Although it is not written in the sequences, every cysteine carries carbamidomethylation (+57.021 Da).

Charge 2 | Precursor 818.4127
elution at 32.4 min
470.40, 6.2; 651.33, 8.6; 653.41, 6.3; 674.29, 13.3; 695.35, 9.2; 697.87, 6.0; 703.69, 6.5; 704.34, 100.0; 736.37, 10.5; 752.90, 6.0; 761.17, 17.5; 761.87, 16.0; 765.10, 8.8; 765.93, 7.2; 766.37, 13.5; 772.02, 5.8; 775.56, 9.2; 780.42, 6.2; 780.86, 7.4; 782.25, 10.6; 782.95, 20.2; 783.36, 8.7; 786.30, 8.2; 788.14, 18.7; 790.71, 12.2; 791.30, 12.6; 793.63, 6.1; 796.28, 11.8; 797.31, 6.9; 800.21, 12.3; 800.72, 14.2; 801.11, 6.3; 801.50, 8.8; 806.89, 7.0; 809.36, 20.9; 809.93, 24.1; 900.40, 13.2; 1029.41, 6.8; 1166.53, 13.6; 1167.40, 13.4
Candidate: IKLDHEPSYYSQR
Certainty: 0.90
Could also be: none in contention
Mods: none
Molecular formula: C73H110N20O23
Theoretical neutral mass: 1634.8053 Da
Precursor error: +3.4 ppm
Matched intensity: 21%
Observed mass: 1634.811 Da
Stretches of unproven order: L3-D4, P7-R13
What each peak is: 470.40 b4 | 697.87 y11²⁺ | 736.37 b6 | 752.90 y12-H2O²⁺ | 761.87 y12²⁺ | 786.30 y6-NH3 | 809.36 precursor-H2O²⁺ | 900.40 y7 | 1029.41 y8 | 1166.53 y9

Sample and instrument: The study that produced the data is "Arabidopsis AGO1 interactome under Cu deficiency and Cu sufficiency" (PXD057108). Organism of origin: Arabidopsis thaliana. Sample details: strain: Col-0; material: seedlings; time: 12 days growth; extract: Strep-Tactin affinity purification of TST-AGO1 complexes. The protease used was trypsin. How were the spectra acquired? On Orbitrap Fusion, using CID. Fragments were measured at unit resolution, so match them within 0.5 m/z.